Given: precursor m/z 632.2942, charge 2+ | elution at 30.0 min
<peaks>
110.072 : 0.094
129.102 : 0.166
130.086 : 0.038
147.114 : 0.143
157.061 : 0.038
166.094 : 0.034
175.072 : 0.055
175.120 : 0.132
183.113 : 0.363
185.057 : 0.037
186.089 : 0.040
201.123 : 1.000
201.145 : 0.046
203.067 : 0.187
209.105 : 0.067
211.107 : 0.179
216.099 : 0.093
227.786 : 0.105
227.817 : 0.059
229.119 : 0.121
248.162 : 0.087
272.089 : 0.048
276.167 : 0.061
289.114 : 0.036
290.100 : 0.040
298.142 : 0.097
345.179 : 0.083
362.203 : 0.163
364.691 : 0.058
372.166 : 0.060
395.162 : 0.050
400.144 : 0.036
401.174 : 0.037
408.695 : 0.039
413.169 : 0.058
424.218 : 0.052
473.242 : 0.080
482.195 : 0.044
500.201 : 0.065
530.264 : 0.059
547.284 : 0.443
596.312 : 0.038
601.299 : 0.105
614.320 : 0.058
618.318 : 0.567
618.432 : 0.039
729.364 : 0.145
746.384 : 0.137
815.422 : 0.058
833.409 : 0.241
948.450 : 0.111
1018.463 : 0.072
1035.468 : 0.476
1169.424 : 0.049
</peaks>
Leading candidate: EVSDSQAGQNTK (confident)
Calculated mass: 1262.5739 Da
Precursor error: -0.0 ppm
Explained intensity: 77%
Bond coverage: 9 of 11
Protein: HIRA-interacting protein 3 (Hirip3, Q8BLH7)
Organism: Mus musculus
Observed mass: 1262.574 Da
Order not fixed by the main ion series: E1-V2, G8-Q9
Identified fragments: 201.123: a2; 618.318: y6; 1035.468: y10; 547.284: y5; 833.409: y8; 203.067: internal-SD; 211.107: b2-H2O; 129.102: y1-H2O; 362.203: y3; 729.364: y7-NH3; 147.114: y1; 746.384: y7; 229.119: b2; 948.450: y9; 601.299: y6-NH3; 298.142: b3-H2O; 216.099: internal-SQ; 248.162: y2; 345.179: y3-NH3; 473.242: y4-NH3; 1018.463: y10-NH3; 500.201: b5-H2O; 530.264: y5-NH3; 364.691: y7-H2O^2; 413.169: b4-H2O; 175.072: internal-SD-CO; 272.089: internal-SDS-H2O; 290.100: internal-SDS; 186.089: internal-GQ; 408.695: y8-NH3^2; 130.086: y1-NH3; 185.057: internal-SD-H2O

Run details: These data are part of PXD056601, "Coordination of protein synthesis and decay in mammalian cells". organism=Mus musculus. Digestion enzyme: trypsin. Run on Orbitrap Exploris 480, fragmented with HCD.